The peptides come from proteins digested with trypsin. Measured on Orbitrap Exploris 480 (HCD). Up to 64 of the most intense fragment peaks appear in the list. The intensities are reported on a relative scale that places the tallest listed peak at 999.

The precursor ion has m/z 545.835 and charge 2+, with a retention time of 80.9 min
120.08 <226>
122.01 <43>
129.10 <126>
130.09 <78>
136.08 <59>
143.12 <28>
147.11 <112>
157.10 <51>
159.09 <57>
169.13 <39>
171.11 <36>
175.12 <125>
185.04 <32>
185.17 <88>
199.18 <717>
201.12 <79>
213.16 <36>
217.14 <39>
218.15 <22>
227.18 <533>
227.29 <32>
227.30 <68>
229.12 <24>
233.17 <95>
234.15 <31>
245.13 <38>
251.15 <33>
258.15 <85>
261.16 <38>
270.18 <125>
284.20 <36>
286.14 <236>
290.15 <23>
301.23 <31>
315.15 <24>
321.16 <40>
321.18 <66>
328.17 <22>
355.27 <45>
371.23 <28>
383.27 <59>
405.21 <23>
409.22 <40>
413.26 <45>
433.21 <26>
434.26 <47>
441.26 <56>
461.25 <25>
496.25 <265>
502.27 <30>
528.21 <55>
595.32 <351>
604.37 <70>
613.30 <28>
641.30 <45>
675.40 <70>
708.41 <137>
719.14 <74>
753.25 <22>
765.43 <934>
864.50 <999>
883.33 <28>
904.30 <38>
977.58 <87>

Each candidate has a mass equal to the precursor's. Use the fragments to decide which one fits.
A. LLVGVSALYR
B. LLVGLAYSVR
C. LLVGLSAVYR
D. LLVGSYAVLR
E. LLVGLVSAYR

Final answer: E, LLVGLVSAYR. Counting the matched b and y ions gives 7 for A, 8 for B, 8 for C, 7 for D and 10 for E.

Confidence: very strong
Assigned peaks: int. VG-CO = 129.10, Imm-Y = 136.08, int. GL-CO = 143.12, int. VG = 157.10, int. GL = 171.11, y(1) = 175.12, int. LV-CO = 185.17, a(2) = 199.18, int. LV = 213.16, b(2) = 227.18, int. VSA = 258.15, int. LVG = 270.18, y(2)-NH3 = 321.16, a(4) = 355.27, int. LVSA = 371.23, b(4) = 383.27, y(3) = 409.22, y(4) = 496.25, y(5) = 595.32, y(6) = 708.41, y(7) = 765.43, y(8) = 864.50, y(9) = 977.58